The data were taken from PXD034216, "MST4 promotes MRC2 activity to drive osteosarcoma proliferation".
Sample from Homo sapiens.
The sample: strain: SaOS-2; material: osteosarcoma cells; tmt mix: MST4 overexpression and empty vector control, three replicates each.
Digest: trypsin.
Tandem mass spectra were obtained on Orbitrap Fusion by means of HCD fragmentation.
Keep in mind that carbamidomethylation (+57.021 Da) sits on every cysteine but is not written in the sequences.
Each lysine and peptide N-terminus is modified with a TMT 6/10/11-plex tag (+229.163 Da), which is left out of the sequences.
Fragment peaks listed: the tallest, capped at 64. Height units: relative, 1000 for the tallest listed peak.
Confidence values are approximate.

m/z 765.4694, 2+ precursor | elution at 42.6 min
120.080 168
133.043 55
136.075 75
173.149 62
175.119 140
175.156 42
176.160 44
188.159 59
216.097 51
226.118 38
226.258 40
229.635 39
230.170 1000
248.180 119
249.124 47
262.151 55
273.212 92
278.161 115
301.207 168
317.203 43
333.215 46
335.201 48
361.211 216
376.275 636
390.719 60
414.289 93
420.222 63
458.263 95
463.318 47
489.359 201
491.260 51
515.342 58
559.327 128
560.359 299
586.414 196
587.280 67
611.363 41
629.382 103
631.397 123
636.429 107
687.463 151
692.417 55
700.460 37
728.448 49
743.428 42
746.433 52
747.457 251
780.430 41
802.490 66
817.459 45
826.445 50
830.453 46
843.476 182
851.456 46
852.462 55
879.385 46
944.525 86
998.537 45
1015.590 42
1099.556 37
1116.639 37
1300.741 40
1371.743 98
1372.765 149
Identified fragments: {"376.275": "y1 +K", "489.359": "y2 +L", "586.414": "y3 +P", "687.463": "y4 +T", "802.490": "y5 +D", "1015.590": "y7 +NV", "1116.639": "y8 +T", "301.207": "b1 +A", "414.289": "b2 +L", "515.342": "b3 +T", "629.382": "b4 +N", "728.448": "b5 +V", "843.476": "b6 +D", "944.525": "b7 +T", "611.363": "b4-H2O", "826.445": "b6-NH3", "273.212": "a1", "230.170": "whole tag"}
Peptide candidates:
#1 ALTNVDTPLK - 99%
PTMs: only the fixed ones | Elemental formula: C63[13C]8H122N14[15N]2O20 | Theoretical neutral mass: 1528.9230 Da | Matched intensity: 47% | Bond coverage: 9 of 9 | Protein: Cell division cycle 5-like protein (CDC5L, Q99459) | Organism: Homo sapiens | Specificity: one end was not made by the enzyme